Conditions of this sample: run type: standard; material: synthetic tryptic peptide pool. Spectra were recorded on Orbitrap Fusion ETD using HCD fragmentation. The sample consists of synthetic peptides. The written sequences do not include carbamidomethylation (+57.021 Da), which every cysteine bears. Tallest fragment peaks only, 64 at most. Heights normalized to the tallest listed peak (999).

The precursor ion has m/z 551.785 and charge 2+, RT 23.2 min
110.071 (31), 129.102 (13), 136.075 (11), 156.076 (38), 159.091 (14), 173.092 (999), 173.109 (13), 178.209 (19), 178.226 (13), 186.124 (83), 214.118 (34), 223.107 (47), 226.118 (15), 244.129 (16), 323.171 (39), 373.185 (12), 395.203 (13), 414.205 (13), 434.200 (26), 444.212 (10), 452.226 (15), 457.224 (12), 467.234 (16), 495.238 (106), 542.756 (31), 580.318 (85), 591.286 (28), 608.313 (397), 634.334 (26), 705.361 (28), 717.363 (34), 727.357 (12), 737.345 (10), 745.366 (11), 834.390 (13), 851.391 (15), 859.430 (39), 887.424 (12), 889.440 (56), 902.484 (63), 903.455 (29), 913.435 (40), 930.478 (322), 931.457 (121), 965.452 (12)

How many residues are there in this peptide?
It has 12 residues.

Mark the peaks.
110.07 → imm(H)
173.09 → y2
186.12 → a2
214.12 → b2
226.12 → y3-H2O
244.13 → y3
323.17 → PPGA internal
395.20 → SGHL internal
457.22 → b10-NH3++
580.32 → a6
591.29 → b6-NH3
608.31 → b6
705.36 → b7
859.43 → b9
889.44 → y10
902.48 → a10
930.48 → b10

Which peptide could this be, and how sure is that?
NVSGHLPPGAPG (secure)

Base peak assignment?
Identity of m/z 173.092: y2 - the last 2 residues (PG), charge 1+.

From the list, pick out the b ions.
b2, b6, b7, b9 and b10.

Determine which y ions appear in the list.
y2, y3 and y10.